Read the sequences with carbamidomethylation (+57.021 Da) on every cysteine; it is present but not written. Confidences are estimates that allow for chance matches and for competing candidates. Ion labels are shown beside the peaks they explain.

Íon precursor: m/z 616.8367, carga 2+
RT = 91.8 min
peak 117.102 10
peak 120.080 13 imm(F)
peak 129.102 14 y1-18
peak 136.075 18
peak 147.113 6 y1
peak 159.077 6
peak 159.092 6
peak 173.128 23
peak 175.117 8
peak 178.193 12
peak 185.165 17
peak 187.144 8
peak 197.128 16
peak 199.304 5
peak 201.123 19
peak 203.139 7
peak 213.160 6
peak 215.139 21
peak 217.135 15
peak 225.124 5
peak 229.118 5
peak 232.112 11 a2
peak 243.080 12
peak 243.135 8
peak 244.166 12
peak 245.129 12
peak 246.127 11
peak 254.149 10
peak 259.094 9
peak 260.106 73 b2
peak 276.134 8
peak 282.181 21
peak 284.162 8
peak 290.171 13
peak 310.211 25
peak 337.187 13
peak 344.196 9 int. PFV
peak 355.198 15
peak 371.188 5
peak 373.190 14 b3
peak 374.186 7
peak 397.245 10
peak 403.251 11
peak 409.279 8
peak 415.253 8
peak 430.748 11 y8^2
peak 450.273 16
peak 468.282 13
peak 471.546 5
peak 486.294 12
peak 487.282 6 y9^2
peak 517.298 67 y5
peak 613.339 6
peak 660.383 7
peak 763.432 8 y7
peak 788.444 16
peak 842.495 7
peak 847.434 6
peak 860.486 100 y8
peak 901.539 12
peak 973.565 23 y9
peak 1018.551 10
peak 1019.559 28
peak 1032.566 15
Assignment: VCLPFVPATTK
Estimated confidence: confident
Next best: -
PTMs: only the fixed ones
Chemical formula: C57H93N13O15S
Precursor error: -3.8 ppm
Cleavages seen: 5 of 10
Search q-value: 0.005
Source protein: ATP synthase subunit C lysine N-methyltransferase (ATPSCKMT, Q6P4H8)
Location: 66-76

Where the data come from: The sample is from Homo sapiens. Conditions of this sample: material: retinal pigment epithelium, organelle-enriched fraction; clinical group: no AMD (Minnesota Grading System stage 1). Proteins were subjected to digestion with trypsin. Tandem mass spectra were obtained on Orbitrap Fusion Lumos.